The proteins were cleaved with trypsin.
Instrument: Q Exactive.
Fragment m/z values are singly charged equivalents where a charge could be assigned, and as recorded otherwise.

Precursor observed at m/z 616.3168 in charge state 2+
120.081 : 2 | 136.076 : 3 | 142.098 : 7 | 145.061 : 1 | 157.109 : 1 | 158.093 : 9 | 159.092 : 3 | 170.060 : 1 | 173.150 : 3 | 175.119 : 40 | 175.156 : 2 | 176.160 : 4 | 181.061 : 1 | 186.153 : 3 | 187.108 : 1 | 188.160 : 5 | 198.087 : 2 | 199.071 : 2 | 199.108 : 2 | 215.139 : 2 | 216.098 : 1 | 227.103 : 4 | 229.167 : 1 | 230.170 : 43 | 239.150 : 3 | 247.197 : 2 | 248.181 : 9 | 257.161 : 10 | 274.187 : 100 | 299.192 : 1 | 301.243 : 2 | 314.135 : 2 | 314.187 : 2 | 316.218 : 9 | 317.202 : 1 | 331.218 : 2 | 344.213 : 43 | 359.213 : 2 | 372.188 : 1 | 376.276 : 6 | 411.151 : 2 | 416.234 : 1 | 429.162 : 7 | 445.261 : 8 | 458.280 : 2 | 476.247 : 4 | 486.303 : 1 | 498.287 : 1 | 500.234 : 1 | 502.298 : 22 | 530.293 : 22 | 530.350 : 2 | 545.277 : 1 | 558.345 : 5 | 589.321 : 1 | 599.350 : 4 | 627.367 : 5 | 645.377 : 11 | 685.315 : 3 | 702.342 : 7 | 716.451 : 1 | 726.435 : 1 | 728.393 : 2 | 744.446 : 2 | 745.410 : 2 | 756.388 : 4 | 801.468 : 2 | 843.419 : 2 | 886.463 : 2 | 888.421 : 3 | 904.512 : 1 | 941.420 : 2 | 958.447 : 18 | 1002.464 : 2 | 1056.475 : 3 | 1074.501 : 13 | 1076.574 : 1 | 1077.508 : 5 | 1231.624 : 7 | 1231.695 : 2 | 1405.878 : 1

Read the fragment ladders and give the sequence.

Neutral precursor mass: 1230.619 Da, from m/z 616.3168 at charge 2+.

Beginning at water plus a proton (19.018), read the y ions from the C-terminus:
y1 175.119: +156.101 = R
y2 274.187: +99.068 = V
y4 476.247: +202.060 = a gap consistent with A + M, or D + S
y6 702.342: +226.095 = a gap consistent with E + P
y7 888.421: +186.079 = W
From: last y ion; to: whole peptide (MH+); difference: 343.21 = N with the terminal +229.16

b-ion series, N-terminus onward, starting at 1.007 (a proton):
b1 344.213: +343.206 = N with the terminal +229.16
b2 530.293: +186.080 = W
b4 756.388: +226.095 = a gap consistent with E + P
b5 843.419: +87.031 = S
b6 958.447: +115.028 = D
Mass difference, last b ion to MH+ minus H2O: 255.17 = a gap consistent with R + V

Partial sequence: [TMT6plex]-NW<gap 226.095>SDVR.

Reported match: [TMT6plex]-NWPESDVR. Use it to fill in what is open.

226.095 = PE (calculated 226.095)
Calculated mass 1230.620 Da; observed 1230.619 Da.

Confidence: high
Ions assigned: 157.109 y1-H2O, 158.093 y1-NH3, 159.092 immonium W, 175.119 y1, 199.108 internal-PE-CO, 227.103 internal-PE, 230.170 intact tag, 257.161 y2-NH3, 274.187 y2, 314.135 internal-PES, 316.218 a1, 344.213 b1, 372.188 y3-NH3, 429.162 internal-PESD, 476.247 y4, 502.298 a2, 530.293 b2, 599.350 a3, 685.315 y6-NH3, 702.342 y6, 728.393 a4, 756.388 b4, 843.419 b5, 888.421 y7, 941.420 b6-NH3, 958.447 b6, 1231.624 precursor